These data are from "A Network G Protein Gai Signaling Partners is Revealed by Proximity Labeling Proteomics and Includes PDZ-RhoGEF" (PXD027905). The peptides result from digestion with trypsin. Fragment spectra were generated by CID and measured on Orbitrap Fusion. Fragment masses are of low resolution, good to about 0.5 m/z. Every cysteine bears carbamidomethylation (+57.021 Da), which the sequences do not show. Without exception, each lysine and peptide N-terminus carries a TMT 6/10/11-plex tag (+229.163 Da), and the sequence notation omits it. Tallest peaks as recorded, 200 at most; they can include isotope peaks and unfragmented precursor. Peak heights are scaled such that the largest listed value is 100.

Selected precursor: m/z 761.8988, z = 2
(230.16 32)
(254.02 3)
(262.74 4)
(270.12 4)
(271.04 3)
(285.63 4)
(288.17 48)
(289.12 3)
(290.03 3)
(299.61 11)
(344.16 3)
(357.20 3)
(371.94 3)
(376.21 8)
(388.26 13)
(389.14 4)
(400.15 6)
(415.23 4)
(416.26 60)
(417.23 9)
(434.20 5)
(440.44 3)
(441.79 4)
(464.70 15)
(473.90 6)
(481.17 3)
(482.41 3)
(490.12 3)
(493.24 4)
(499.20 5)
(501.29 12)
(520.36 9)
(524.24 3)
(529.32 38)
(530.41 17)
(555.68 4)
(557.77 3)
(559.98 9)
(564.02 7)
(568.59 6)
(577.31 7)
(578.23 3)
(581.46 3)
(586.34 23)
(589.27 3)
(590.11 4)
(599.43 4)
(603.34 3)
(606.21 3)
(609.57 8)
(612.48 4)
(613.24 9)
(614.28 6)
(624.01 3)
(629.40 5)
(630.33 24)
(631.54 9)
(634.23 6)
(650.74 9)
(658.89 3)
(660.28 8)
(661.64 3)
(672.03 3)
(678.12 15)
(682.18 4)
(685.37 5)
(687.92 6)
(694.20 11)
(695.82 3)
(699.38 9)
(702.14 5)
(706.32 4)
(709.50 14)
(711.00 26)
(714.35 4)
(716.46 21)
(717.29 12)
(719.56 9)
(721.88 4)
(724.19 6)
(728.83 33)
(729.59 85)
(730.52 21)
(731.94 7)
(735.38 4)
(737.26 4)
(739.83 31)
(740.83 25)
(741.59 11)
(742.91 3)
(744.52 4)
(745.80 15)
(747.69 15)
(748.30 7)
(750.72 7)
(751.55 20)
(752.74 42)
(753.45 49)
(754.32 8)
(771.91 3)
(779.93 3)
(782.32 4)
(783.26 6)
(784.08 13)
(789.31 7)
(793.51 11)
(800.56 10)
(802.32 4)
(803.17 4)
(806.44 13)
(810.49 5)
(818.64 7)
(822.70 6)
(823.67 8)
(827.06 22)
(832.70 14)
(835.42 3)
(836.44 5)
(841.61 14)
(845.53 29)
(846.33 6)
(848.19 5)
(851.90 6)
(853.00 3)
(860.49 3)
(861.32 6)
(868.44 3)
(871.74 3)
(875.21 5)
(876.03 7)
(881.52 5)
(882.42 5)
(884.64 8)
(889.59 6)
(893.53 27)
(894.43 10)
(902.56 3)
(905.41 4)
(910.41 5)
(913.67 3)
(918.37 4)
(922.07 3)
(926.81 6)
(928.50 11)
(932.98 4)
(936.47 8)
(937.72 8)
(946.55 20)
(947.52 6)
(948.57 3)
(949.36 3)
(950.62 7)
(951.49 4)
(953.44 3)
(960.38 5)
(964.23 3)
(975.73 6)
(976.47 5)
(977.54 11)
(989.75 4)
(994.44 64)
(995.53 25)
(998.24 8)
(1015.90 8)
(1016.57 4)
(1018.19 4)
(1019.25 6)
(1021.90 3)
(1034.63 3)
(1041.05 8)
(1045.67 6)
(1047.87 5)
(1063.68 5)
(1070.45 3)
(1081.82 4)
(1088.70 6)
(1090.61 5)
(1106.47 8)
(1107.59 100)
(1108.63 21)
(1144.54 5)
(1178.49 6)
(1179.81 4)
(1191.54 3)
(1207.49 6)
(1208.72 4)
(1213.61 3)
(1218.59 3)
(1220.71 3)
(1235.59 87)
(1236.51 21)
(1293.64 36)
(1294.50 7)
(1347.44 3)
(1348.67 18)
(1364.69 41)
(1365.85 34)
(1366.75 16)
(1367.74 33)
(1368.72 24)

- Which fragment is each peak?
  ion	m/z
y2	288.17
a1	388.26
b1	416.26
y3	417.23
a2	501.29
b2	529.32
b2 13C	530.41
y4	577.31
y4 13C	578.23
b3	630.33
y5-H2O	660.28
b4-H2O	699.38
p-H2O++	752.74
y6-NH3	789.31
y6	806.44
b5	845.53
y7	893.53
y7 13C	894.43
b6-H2O	928.50
b6	946.55
b6 13C	947.52
y8-H2O	976.47
y8	994.44
y8 13C	995.53
b7	1106.47
y9	1107.59
y9 13C	1108.63
b8-NH3	1218.59
b8	1235.59
b8 13C	1236.51
b9	1348.67

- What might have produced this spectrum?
  WLTSQTCEIR, firm

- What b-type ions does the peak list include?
  b1, b2, b3, b5, b6, b7, b8 and b9.

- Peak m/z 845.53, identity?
  The peak at m/z 845.53 is assigned to b5, which represents the first 5 residues (WLTSQ), charge 1+.